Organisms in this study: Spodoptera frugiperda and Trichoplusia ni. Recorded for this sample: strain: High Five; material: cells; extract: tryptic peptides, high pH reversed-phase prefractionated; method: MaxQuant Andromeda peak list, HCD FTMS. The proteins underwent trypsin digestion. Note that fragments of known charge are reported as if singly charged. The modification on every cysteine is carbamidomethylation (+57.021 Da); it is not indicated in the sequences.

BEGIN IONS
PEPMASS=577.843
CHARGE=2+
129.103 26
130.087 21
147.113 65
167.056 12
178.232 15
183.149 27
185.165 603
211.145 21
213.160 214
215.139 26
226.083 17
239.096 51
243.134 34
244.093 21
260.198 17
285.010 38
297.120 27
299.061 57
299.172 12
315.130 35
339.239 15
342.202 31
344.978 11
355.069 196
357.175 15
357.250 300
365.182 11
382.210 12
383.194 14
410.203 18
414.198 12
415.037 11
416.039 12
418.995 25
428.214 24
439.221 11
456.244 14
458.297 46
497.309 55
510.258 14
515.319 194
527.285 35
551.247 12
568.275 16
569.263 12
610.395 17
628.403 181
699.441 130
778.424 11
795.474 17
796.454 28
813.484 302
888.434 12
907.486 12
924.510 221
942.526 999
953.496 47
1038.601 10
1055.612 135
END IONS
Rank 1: VIENALGTPIK
Certainty: near certain, 99%
Modified residues: none; Intensity explained: 86%
What each peak is: 147.113 [y1 +K]; 260.198 [y2 +I]; 357.250 [y3 +P]; 458.297 [y4 +T]; 515.319 [y5 +G]; 628.403 [y6 +L]; 699.441 [y7 +A]; 813.484 [y8 +N]; 942.526 [y9 +E]; 1055.612 [y10 +I]; 213.160 [b2 +VI]; 342.202 [b3 +E]; 456.244 [b4 +N]; 527.285 [b5 +A]; 129.103 [y1-H2O]; 130.087 [y1-NH3]; 339.239 [y3-H2O]; 497.309 [y5-H2O]; 610.395 [y6-H2O]; 795.474 [y8-H2O]; 796.454 [y8-NH3]; 924.510 [y9-H2O]; 439.221 [b4-NH3]; 510.258 [b5-NH3]; 185.165 [a2]; 183.149 [internal PI-CO]; 211.145 [internal PI]; 215.139 [internal IE-CO]; 226.083 [internal EN-H2O]; 243.134 [internal IE]; 244.093 [internal EN]; 297.120 [internal ENA-H2O]; 299.172 [internal NAL]; 315.130 [internal ENA]; 357.175 [internal IEN]; 428.214 [internal IENA]